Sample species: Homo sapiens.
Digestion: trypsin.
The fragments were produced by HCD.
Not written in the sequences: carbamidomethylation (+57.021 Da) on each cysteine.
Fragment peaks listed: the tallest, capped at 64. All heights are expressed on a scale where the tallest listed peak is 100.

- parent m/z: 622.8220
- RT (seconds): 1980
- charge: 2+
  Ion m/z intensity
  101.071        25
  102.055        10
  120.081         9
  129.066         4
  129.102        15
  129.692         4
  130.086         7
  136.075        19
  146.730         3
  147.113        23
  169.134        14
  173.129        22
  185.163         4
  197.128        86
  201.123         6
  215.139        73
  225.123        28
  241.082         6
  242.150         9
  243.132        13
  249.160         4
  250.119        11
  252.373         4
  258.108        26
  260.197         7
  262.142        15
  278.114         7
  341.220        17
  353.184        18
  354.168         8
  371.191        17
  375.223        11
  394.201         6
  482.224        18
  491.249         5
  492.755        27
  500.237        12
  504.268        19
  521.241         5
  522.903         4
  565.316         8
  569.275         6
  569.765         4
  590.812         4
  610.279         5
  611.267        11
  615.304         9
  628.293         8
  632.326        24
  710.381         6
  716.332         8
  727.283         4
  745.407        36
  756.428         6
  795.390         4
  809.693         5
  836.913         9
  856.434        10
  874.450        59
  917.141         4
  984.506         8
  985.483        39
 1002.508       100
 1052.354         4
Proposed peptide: [Acetyl]-SIQEIQELDK
Probability correct: 99%
Elemental formula: C53H89N13O21
Share of listed intensity explained: 66%
Cleavages seen: 8 of 9
Organism: Homo sapiens
Observed mass: 1243.629 Da
Fragment ions:
mz,ion
101.071,immonium Q
102.055,a(1)
129.102,y(1)-H2O
130.086,y(1)-NH3
147.113,y(1)
215.139,a(2)
225.123,b(2)-H2O
242.150,internal-IQ
243.132,b(2)
258.108,internal-QE
262.142,y(2)
353.184,b(3)-H2O
354.168,b(3)-NH3
371.191,b(3)
375.223,y(3)
482.224,b(4)-H2O
492.755,y(8)-H2O²⁺
500.237,b(4)
504.268,y(4)
615.304,y(5)-NH3
632.326,y(5)
745.407,y(6)
856.434,y(7)-H2O
874.450,y(7)
984.506,y(8)-H2O
985.483,y(8)-NH3
1002.508,y(8)